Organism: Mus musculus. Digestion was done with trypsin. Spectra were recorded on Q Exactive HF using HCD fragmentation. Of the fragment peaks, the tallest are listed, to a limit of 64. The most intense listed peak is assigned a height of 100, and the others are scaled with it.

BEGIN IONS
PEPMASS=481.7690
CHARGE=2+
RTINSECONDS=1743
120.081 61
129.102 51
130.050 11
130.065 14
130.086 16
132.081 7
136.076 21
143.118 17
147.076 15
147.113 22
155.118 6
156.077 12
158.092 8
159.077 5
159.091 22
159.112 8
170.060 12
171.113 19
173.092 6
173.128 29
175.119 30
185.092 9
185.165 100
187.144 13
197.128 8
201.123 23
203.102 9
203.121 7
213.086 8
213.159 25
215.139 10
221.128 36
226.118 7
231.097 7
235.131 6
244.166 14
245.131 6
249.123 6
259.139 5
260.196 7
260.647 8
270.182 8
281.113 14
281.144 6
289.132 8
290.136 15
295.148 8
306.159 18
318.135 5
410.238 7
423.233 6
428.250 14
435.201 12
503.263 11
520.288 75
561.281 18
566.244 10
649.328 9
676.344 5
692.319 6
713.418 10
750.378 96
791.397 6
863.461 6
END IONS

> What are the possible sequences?
VITEPFTR (prob. 99%)

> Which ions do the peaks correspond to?
mz,ion
185.165,a2
750.378,y6
520.288,y4
120.081,imm F
221.128,FT-28 internal
175.119,y1
213.159,b2
187.144,IT-28 internal
503.263,y4-17
215.139,IT internal
203.102,TE-28 internal
649.328,y5
260.647,y4^2+
197.128,IT-18 internal
213.086,TE-18 internal
158.092,y1-17
231.097,TE internal
249.123,FT internal
423.233,y3
863.461,y7
259.139,y2-17

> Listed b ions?
b2.

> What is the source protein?
Sodium-dependent phosphate transport protein 2A (Slc34a1, Q60825), residues 269 to 276.

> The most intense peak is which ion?
The annotation at m/z 185.165 is a2, which stands for the first 2 residues (VI), charge 1+, minus CO.